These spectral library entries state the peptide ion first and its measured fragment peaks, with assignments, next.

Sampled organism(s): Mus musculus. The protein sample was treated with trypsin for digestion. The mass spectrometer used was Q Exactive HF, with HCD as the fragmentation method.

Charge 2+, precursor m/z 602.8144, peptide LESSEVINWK
1. 120.081/0.324
2. 127.050/0.081
3. 129.102/0.374 "y(1)-H2O"
4. 130.065/0.235
5. 130.086/0.187 "y(1)-NH3"
6. 132.081/0.170
7. 136.076/0.441
8. 141.102/0.563
9. 147.113/0.220 "y(1)"
10. 157.133/0.073
11. 159.091/0.486 "W immonium"
12. 170.060/0.105
13. 171.076/0.071
14. 171.112/0.086
15. 172.072/0.080
16. 173.092/0.152
17. 173.128/0.345
18. 175.119/0.391
19. 185.164/0.089
20. 187.086/0.160
21. 197.128/0.166
22. 199.071/0.130
23. 199.107/0.185
24. 199.181/0.138
25. 201.123/0.254
26. 204.134/0.087
27. 213.086/0.083
28. 215.139/1.000 "a(2)"
29. 217.081/0.110
30. 223.155/0.194
31. 227.102/0.435
32. 228.134/0.136
33. 229.117/0.105
34. 231.097/0.071
35. 243.133/0.479 "b(2)"
36. 244.131/0.146
37. 247.144/0.089
38. 251.150/0.111
39. 258.108/0.074
40. 258.160/0.070
41. 261.090/0.082
42. 272.176/0.317
43. 276.167/0.100
44. 286.103/0.086
45. 298.140/0.074
46. 300.171/0.319
47. 318.180/0.243
48. 333.191/0.176 "y(2)"
49. 345.223/0.134
50. 376.153/0.442
51. 403.180/0.091 "int SSEV"
52. 430.207/0.084 "y(3)-NH3"
53. 447.234/0.286 "y(3)"
54. 487.297/0.070
55. 553.763/0.083
56. 560.318/0.153 "y(4)"
57. 659.391/0.130 "y(5)"
58. 689.356/0.294
59. 758.447/0.078
60. 803.425/0.073
61. 804.384/0.263
62. 889.486/0.108
63. 903.451/0.430
64. 962.493/0.297 "y(8)"
Confidence: confident, 99%

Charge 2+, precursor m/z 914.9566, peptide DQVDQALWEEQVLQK
1. 120.081/0.340
2. 129.066/0.078
3. 129.102/0.287 "y(1)-H2O"
4. 130.066/0.069
5. 130.087/0.157 "y(1)-NH3"
6. 133.061/0.312
7. 136.076/0.359
8. 147.076/0.069
9. 147.113/0.237 "y(1)"
10. 155.081/0.063
11. 159.078/0.059
12. 159.092/0.116 "W immonium"
13. 169.133/0.063
14. 175.119/0.114
15. 183.112/0.069
16. 183.149/0.084
17. 185.165/0.063 "int VL-CO"
18. 187.108/0.064
19. 199.108/0.096
20. 199.180/0.116
21. 200.139/0.067 "int QV-CO"
22. 201.124/0.121
23. 202.083/0.063
24. 211.144/0.061
25. 213.159/0.099 "int VL"
26. 215.139/0.063
27. 216.098/0.110 "a(2)"
28. 221.128/0.085
29. 226.083/0.151 "b(2)-H2O"
30. 227.066/0.204 "b(2)-NH3"
31. 227.102/0.261
32. 228.133/0.114 "int QV"
33. 229.118/0.088
34. 230.114/0.065 "int EQ-CO"
35. 235.109/0.089
36. 240.134/0.081
37. 242.149/0.171 "int LQ"
38. 244.093/1.000 "b(2)"
39. 257.161/0.077 "y(2)-H2O"
40. 258.108/0.099 "int EQ"
41. 258.143/0.150 "y(2)-NH3"
42. 263.138/0.091
43. 270.108/0.097
44. 275.171/0.133 "y(2)"
45. 283.141/0.059
46. 315.130/0.132 "int DQA"
47. 326.136/0.060 "b(3)-NH3"
48. 339.167/0.060
49. 343.162/0.182 "b(3)"
50. 369.177/0.062
51. 388.255/0.218 "y(3)"
52. 390.163/0.104
53. 414.198/0.071 "int VDQA"
54. 428.213/0.069 "int DQAL"
55. 487.324/0.097 "y(4)"
56. 514.252/0.070
57. 627.335/0.096
58. 657.282/0.099 "b(6)"
59. 744.423/0.105 "y(6)"
60. 873.469/0.097 "y(7)"
61. 1059.544/0.251 "y(8)"
62. 1172.622/0.097 "y(9)"
63. 1214.620/0.175
64. 1243.674/0.081 "y(10)"
Confidence: confident, 99%